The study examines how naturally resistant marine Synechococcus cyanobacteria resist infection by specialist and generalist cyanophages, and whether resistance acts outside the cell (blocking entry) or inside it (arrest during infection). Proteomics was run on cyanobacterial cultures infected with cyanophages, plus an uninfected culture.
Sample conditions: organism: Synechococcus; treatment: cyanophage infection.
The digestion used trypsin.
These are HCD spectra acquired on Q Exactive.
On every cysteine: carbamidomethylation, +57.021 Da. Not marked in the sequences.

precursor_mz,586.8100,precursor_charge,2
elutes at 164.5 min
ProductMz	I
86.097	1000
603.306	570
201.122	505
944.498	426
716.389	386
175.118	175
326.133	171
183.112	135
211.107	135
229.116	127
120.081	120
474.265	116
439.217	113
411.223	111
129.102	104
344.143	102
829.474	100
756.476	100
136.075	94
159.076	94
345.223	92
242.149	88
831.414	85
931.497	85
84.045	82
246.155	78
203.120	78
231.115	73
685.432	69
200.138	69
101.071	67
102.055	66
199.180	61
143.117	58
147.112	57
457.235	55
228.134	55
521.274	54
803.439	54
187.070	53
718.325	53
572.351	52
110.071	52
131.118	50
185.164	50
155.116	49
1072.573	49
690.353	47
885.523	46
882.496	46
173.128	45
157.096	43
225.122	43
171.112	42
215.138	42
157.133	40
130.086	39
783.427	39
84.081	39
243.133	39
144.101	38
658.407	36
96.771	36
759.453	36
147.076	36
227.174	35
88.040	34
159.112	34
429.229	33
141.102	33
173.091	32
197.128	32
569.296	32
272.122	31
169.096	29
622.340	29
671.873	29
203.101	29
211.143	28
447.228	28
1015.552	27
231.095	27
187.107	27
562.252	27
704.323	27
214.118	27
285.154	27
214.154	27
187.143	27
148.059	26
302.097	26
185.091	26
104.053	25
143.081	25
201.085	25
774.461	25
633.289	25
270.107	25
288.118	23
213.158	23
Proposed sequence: EVDLIEEVAR
Certainty: 0.99
PTMs: none; Elemental formula: C50H85N13O19; Monoisotopic mass: 1171.6085 Da; Precursor error: -2.6 ppm; Share of listed intensity explained: 56%; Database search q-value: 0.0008
Fragment assignments:
| m/z | ion |
|---|---|
| 84.05 | immonium E-H2O |
| 86.10 | immonium L/I |
| 88.04 | immonium D |
| 102.06 | a1 |
| 143.12 | int. VA-CO |
| 171.11 | int. VA |
| 175.12 | y1 |
| 199.18 | int. LI-CO |
| 201.12 | a2 |
| 211.11 | b2-H2O |
| 215.14 | int. IE-CO |
| 225.12 | int. IE-H2O |
| 227.17 | int. LI |
| 229.12 | b2 |
| 243.13 | int. IE |
| 246.16 | y2 |
| 326.13 | b3-H2O |
| 344.14 | b3 |
| 345.22 | y3 |
| 439.22 | b4-H2O |
| 474.27 | y4 |
| 603.31 | y5 |
| 716.39 | y6 |
| 829.47 | y7 |
| 944.50 | y8 |